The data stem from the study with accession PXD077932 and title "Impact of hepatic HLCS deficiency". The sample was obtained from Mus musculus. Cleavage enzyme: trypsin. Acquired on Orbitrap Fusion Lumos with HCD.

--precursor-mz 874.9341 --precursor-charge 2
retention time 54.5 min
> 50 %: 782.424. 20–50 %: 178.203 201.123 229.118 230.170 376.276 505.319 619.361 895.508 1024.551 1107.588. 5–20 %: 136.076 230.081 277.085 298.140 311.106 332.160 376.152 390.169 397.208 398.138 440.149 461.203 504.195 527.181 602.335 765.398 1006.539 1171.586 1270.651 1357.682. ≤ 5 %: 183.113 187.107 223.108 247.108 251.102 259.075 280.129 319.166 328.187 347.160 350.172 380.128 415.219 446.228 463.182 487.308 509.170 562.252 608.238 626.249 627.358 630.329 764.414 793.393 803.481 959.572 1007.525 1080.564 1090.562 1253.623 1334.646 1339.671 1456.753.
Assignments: y1 (376.276), y2 (505.319), y3 (619.361), y4 (782.424), y5 (895.508), y6 (1024.551), y7 (1171.586), y8 (1334.646), b2 (229.118), b3 (328.187), b4 (415.219), y2-H2O (487.308), y3-NH3 (602.335), y4-H2O (764.414), y4-NH3 (765.398), y6-H2O (1006.539), y6-NH3 (1007.525), y7-CH4SO (1107.588), y8-CH4SO (1270.651), y9-CH4SO (1357.682), y10-CH4SO (1456.753), b4-H2O (397.208), a2 (201.123), internal VS (187.107), internal SY-CO (223.108), internal SY (251.102), internal M[+15.9949]E-H2O (259.075), internal M[+15.9949]E (277.085), internal YM[+15.9949] (311.106), internal VSY-H2O (332.160), internal VSY (350.172), internal SYM[+15.9949]-H2O (380.128), internal M[+15.9949]EI (390.169), internal SYM[+15.9949] (398.138), internal YM[+15.9949]E (440.149), internal SYM[+15.9949]E (527.181), immonium Y (136.076), tag ion (230.170)
Peptide call: VEVSYM[+15.9949]EIYNEK[+229.1629]
Estimated probability: 0.99
Next best: none found
Modified residues: oxidation on M6 and a TMT 6/10/11-plex tag on K12
Chemical formula: C75[13C]4H122N15[15N]O26S
Monoisotopic mass: 1747.8541 Da
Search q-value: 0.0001
Neutral mass: 1747.854 Da